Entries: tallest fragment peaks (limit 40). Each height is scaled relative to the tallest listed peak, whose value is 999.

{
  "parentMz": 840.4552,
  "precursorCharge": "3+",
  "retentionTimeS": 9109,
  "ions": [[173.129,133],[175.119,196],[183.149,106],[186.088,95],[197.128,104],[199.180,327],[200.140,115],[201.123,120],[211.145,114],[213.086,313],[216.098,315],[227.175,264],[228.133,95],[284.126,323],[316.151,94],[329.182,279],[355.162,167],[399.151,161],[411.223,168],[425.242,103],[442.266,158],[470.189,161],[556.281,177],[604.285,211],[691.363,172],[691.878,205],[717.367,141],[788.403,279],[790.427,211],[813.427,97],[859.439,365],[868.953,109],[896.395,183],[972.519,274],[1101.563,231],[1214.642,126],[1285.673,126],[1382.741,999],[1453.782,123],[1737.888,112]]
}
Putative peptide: LLTNLLDPDAAPALELAALYHER
How sure: 99%
Competing matches: -
Mass error: +0.3 ppm
Intensity explained: 77%
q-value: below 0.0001
Protein's organism: Cupriavidus metallidurans
Residues the ladder does not order: T3-N4, L5-D7, P8-A10, Y20-E22
Peak identities:
- y12, 1382.741
- y7, 859.439
- a2, 199.180
- int(PDA), 284.126
- int(TN), 216.098
- int(DP), 213.086
- y6, 788.403
- int(LTN), 329.182
- y8, 972.519
- b2, 227.175
- y9, 1101.563
- y4, 604.285
- y12^2, 691.878
- y1, 175.119
- int(PALE), 411.223
- int(PDAA), 355.162
- int(DPDA), 399.151
- b4, 442.266
- y5, 717.367
- y11, 1285.673
- y10, 1214.642
- y13, 1453.782
- int(NL-CO), 200.140
- y16^2, 868.953
- b4-NH3, 425.242
- int(NL), 228.133

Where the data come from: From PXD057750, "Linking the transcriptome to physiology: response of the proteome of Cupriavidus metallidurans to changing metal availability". Source species: Cupriavidus metallidurans CH34. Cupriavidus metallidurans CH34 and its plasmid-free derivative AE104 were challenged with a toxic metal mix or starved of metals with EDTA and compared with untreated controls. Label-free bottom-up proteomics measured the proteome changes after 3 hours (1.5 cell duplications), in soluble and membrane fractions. The digest was prepared with trypsin. Peptides were fragmented with HCD and the spectra were recorded on Orbitrap Exploris 480.